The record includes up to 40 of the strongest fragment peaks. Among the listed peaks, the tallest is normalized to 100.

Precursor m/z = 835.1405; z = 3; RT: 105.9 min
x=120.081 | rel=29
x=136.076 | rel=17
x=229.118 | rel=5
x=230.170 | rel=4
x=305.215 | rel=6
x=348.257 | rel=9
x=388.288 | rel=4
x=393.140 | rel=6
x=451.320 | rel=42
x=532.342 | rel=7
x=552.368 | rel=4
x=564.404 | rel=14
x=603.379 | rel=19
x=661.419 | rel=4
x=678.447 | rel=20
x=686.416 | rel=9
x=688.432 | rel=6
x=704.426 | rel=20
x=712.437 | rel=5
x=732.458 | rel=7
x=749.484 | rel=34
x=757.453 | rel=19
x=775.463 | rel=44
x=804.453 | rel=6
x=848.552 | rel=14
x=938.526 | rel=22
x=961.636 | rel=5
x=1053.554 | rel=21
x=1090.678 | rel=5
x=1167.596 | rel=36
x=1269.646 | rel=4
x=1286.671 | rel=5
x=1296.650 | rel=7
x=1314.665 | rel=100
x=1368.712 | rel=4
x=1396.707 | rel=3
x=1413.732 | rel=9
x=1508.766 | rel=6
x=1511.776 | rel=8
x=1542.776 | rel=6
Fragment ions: y1 (451.320) | y2 (564.404) | y3 (678.447) | y4 (749.484) | y5 (848.552) | y6 (961.636) | y7 (1090.678) | b2 (532.342) | b3 (603.379) | b4 (704.426) | b5 (775.463) | b6 (938.526) | b7 (1053.554) | b8 (1167.596) | b9 (1314.665) | b10 (1413.732) | b11 (1542.776) | y3-NH3 (661.419) | y4-NH3 (732.458) | b4-H2O (686.416) | b5-H2O (757.453) | b9-H2O (1296.650) | b10-NH3 (1396.707) | a9 (1286.671) | int VE (229.118) | int YDN (393.140) | Imm-F (120.081) | Imm-Y (136.076) | tag ion (305.215)
Match: [+304.2071]-NLATAYDNFVELVANLK[+304.2071] (99%)
Modifications: a TMTpro tag on the N-terminus and a TMTpro tag on K17; Precursor mass error: +0.7 ppm; Share of listed intensity explained: 90%; Bond coverage: 15 of 16; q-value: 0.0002; Protein match: Programmed cell death 6-interacting protein (Pdcd6ip, Q9QZA2); Residues: 660-676; Observed mass: 2502.400 Da

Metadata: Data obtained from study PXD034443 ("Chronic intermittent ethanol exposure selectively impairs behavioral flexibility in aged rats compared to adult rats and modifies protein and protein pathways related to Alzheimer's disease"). The sample under study is from Rattus norvegicus. Sample details: material: hippocampus; time: aged (70 weeks old at start); tmt mix: ethanol gavage and water gavage rats; fraction: 20. Digestion enzyme: trypsin. The instrument used was Q Exactive HF.